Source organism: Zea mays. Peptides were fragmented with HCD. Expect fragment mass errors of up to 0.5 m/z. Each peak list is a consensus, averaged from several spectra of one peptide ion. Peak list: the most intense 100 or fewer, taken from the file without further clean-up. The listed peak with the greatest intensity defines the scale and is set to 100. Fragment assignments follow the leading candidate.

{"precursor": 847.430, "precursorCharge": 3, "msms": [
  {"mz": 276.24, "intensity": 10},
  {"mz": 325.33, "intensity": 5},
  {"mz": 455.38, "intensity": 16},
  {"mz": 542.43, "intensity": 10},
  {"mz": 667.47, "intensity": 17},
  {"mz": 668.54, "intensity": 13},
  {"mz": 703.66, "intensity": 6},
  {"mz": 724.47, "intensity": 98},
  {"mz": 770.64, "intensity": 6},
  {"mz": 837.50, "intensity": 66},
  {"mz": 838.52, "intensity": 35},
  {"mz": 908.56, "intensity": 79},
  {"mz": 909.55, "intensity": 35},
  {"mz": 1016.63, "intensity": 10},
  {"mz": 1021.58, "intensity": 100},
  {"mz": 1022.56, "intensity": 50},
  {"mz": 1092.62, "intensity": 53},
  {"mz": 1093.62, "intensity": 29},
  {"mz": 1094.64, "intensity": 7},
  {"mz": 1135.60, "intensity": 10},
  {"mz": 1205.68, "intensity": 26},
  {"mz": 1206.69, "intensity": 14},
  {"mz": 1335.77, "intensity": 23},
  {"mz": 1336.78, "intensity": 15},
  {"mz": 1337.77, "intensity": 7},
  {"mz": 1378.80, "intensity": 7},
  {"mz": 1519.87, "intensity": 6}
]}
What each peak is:
* 1021.58 = y9
* 724.47 = y6
* 908.56 = y8
* 837.50 = y7
* 1092.62 = y10
* 1022.56 = y9 isotope
* 909.55 = y8 isotope
* 838.52 = y7 isotope
* 1093.62 = y10 isotope
* 1205.68 = y11
* 1335.77 = b12
* 667.47 = y5
* 1336.78 = b12 isotope
* 1206.69 = y11 isotope
* 276.24 = y2
* 1135.60 = a10
* 1016.63 = b9 or y18 2+
* 1519.87 = b14
* 325.33 = y5-H2O 2+
Call: SVKPPIFSC(cam)FGDIALAIGEDFEK
Assignment confidence: 90%
Modified residues: carbamidomethylation on C9
Chemical formula: C117H178N26O35S
Monoisotopic mass: 2539.2669 Da
Intensity explained: 90%
Residues the ladder does not order: S1-D12, E19-F21, E22-K23